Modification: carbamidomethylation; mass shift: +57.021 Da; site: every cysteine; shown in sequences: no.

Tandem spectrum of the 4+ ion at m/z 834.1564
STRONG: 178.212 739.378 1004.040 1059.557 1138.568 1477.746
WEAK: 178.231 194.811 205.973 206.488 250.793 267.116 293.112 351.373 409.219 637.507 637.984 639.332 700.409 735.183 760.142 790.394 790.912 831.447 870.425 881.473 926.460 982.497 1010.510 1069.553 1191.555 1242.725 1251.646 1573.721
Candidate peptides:
- DVKFPLMLDMYELCTPELQEK[GG]MVSFR (prob. 90%)
Modifications: a diglycine remnant of ubiquitin on K21
Chemical formula: C148H233N35O44S4
Error: +0.3 ppm
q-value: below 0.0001
Protein's organism: Homo sapiens
Order not shown by the fragments: D1-L6, L8-D9, M10-E12, L13-T15, P16-E17, M22-V23, S24-R26
Fragment ions: 293.112 (internal YE), 409.219 (y3+), 639.332 (y5+), 700.409 (b6+), 739.378 (y11++), 831.447 (b7+), 881.473 (y6+), 926.460 (y14++), 1010.510 (y7+), 1059.557 (b9+), 1138.568 (y8+), 1251.646 (y9+), 1477.746 (y11+)

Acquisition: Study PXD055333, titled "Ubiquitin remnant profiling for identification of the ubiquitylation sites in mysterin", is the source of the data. The biological material was derived from Homo sapiens. Sample details: strain: HEK293T; material: cells; genotype: mysterin RING finger mutant (H4014N) overexpression; extract: K-ε-GG ubiquitin remnant peptide enrichment. The peptides come from proteins digested with trypsin. Fragmentation was carried out by HCD, with Orbitrap Fusion Lumos as the instrument.